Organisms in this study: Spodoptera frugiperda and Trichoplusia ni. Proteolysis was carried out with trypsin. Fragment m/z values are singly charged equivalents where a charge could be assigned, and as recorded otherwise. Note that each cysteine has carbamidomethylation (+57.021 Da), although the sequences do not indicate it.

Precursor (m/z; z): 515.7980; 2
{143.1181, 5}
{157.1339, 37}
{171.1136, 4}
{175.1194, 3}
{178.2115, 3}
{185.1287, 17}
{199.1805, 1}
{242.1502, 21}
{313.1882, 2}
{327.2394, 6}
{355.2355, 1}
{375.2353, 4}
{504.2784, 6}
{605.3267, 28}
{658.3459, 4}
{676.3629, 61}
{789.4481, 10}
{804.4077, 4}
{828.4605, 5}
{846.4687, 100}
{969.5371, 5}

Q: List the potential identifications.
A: ALGLATETVR, probability 99%

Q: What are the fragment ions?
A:
m/z 175.1194: y1
m/z 375.2353: y3
m/z 504.2784: y4
m/z 605.3267: y5
m/z 676.3629: y6
m/z 789.4481: y7
m/z 846.4687: y8
m/z 185.1287: b2
m/z 242.1502: b3
m/z 355.2355: b4
m/z 828.4605: y8-H2O
m/z 157.1339: a2
m/z 327.2394: a4
m/z 143.1181: internal-LG-CO
m/z 171.1136: internal-LG